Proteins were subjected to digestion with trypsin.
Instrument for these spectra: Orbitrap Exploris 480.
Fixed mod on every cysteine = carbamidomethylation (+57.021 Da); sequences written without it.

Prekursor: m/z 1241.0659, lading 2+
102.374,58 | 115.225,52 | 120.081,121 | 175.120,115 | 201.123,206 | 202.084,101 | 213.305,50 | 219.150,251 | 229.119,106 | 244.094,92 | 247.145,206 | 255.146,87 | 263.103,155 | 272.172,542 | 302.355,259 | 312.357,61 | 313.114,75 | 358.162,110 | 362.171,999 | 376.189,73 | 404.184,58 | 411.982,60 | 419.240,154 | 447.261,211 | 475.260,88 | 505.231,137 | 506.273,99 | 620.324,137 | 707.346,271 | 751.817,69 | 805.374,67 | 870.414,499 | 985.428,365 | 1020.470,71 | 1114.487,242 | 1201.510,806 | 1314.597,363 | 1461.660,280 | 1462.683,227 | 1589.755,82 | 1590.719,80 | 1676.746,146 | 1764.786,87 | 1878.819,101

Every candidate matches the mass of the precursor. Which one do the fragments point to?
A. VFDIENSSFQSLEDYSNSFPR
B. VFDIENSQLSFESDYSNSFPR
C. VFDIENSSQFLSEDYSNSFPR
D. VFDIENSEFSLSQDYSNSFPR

Candidate C.

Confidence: 99%
Fragment assignments: 120.081 -> Imm-F; 175.120 -> y1; 201.123 -> internal LS; 202.084 -> internal NS; 219.150 -> a2; 229.119 -> internal DI; 244.094 -> internal EN; 247.145 -> b2; 255.146 -> y2-NH3; 263.103 -> internal FD; 272.172 -> y2; 358.162 -> internal DIE; 362.171 -> b3; 376.189 -> internal FDI; 419.240 -> y3; 447.261 -> a4; 475.260 -> b4; 505.231 -> internal FDIE; 506.273 -> y4; 620.324 -> y5; 707.346 -> y6; 805.374 -> b7; 870.414 -> y7; 985.428 -> y8; 1020.470 -> b9; 1114.487 -> y9; 1201.510 -> y10; 1314.597 -> y11; 1461.660 -> y12; 1676.746 -> y14